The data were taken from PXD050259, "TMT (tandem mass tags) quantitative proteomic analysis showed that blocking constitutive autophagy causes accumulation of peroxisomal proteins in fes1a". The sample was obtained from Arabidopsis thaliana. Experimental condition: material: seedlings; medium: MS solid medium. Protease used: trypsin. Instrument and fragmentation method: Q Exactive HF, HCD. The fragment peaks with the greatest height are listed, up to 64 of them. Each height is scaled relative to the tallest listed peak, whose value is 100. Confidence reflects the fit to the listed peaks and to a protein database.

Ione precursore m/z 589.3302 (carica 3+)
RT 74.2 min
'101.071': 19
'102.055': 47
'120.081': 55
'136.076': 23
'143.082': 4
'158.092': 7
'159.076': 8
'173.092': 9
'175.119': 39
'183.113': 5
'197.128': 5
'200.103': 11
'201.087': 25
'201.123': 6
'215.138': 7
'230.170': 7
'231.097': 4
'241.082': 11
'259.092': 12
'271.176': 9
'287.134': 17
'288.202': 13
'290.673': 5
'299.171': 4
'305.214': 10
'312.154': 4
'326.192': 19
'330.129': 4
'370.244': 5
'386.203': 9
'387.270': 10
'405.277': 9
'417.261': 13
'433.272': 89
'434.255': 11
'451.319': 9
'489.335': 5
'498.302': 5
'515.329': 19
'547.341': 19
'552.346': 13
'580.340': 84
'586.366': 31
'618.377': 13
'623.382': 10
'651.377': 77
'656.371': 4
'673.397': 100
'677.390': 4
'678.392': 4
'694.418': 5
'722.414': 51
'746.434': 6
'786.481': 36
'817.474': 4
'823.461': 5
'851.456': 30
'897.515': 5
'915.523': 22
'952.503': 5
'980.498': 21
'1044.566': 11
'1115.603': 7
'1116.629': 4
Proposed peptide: [TMTpro]-QFAAEEISAQVLR (confidence 99%)
PTMs: a TMTpro tag on the N-terminus
Error: -0.4 ppm
Matched intensity: 86%
Cleavages seen: 12 of 12
Order not shown by the fragments: none
Peak identities: imm(Q) = 101.071; imm(E) = 102.055; imm(F) = 120.081; internal AA = 143.082; y1-NH3 = 158.092; internal SA = 159.076; internal AE-CO = 173.092; y1 = 175.119; internal IS-H2O = 183.113; internal AQ = 200.103; internal AE = 201.087; internal IS = 201.123; internal EE-CO = 231.097; internal EE-H2O = 241.082; internal EE = 259.092; y2-NH3 = 271.176; internal SAQ = 287.134; y2 = 288.202; internal AQV = 299.171; intact tag = 305.214; internal AEE = 330.129; y3-NH3 = 370.244; internal SAQV = 386.203; y3 = 387.270; a1 = 405.277; b1 = 433.272; y4-NH3 = 498.302; y4 = 515.329; a2 = 552.346; b2 = 580.340; y5 = 586.366; a3 = 623.382; b3 = 651.377; y6-NH3 = 656.371; y6 = 673.397; a4 = 694.418; b4 = 722.414; y7 = 786.481; a5 = 823.461; b5 = 851.456; y8-H2O = 897.515; y8 = 915.523; a6 = 952.503; b6 = 980.498; y9 = 1044.566; y10 = 1115.603